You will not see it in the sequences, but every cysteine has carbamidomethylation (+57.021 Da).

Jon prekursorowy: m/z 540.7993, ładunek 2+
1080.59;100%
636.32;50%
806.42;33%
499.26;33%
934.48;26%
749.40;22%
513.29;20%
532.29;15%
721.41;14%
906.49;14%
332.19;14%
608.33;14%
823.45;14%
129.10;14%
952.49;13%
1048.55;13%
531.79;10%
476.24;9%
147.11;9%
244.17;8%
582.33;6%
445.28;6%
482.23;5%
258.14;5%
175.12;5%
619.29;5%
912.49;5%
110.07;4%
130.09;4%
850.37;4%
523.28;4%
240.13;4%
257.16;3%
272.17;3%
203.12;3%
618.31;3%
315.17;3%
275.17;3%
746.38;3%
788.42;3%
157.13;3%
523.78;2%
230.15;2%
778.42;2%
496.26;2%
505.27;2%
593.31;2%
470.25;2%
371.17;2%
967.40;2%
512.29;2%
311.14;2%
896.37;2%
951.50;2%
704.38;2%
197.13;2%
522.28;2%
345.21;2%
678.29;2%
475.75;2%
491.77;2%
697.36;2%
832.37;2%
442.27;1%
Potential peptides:
- RINDHLGQK [high]
Theoretical neutral mass: 1079.5836 Da
Cleavages seen: 6 of 8
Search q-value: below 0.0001
Neutral mass: 1079.584 Da
Peak annotations: 110.07 -> imm. H; 129.10 -> y1-H2O; 130.09 -> y1-NH3; 147.11 -> y1; 257.16 -> y2-H2O; 258.14 -> y2-NH3; 275.17 -> y2; 315.17 -> y3-NH3; 332.19 -> y3; 445.28 -> y4; 482.23 -> b4-NH3; 499.26 -> b4; 531.79 -> precursor-H2O++; 532.29 -> precursor-NH3++; 582.33 -> y5; 618.31 -> b5-H2O; 619.29 -> b5-NH3; 636.32 -> b5; 697.36 -> y6; 721.41 -> a6; 749.40 -> b6; 788.42 -> b7-H2O; 806.42 -> b7; 906.49 -> a8; 934.48 -> b8; 1080.59 -> precursor

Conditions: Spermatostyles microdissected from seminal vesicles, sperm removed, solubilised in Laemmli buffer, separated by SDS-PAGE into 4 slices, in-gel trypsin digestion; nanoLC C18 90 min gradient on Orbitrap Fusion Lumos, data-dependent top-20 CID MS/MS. The sample: organism: Cuerna striata; material: spermatostyles (pooled from several males); extract: SDS-PAGE gel slice, in-gel tryptic digest; fraction: gel slice 3. Cleaved with trypsin. The instrument was Orbitrap Fusion Lumos.